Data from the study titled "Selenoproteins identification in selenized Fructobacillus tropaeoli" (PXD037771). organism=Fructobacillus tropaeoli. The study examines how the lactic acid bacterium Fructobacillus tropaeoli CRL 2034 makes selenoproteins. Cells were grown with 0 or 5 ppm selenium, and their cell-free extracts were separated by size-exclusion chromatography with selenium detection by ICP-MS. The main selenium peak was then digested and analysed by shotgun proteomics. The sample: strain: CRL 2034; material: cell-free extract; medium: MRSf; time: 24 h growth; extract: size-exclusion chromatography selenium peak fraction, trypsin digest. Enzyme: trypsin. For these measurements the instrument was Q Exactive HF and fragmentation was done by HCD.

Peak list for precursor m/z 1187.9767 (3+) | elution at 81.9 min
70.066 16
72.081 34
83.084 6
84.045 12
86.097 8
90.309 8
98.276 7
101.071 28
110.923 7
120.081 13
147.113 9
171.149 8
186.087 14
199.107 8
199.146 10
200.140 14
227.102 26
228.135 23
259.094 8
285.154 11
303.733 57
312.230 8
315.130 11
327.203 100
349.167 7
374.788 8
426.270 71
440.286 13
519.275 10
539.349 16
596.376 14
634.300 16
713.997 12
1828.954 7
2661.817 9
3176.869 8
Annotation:
70.066	P immonium
72.081	V immonium
84.045	E-H2O immonium
86.097	L/I immonium
101.071	Q immonium
120.081	F immonium
147.113	y1+
171.149	a2+
186.087	int GQ
199.107	int PE-CO
199.146	b2+
200.140	int VQ-CO
227.102	int PE
228.135	int VQ
259.094	int EE
285.154	int GQV
315.130	int EGQ
327.203	b3+
349.167	y3+
426.270	b4+
440.286	int VQVI
519.275	y5+
539.349	b5+
596.376	b6+
634.300	y6+
Ranked matches:
#1 VVQVIGPVVDVAFEEGQVVPEINNALLVDLGSDK, 90%
Mods: none
Chemical formula: C160H261N39O52
Calculated mass: 3560.8978 Da
Matched intensity: 79%
Backbone bonds with an ion: 9 of 33
From protein: ATP synthase subunit beta (atpD, A0A3F3H0Q5)
Location: 6-39
Taxon: Fructobacillus tropaeoli
Measured neutral mass: 3560.908 Da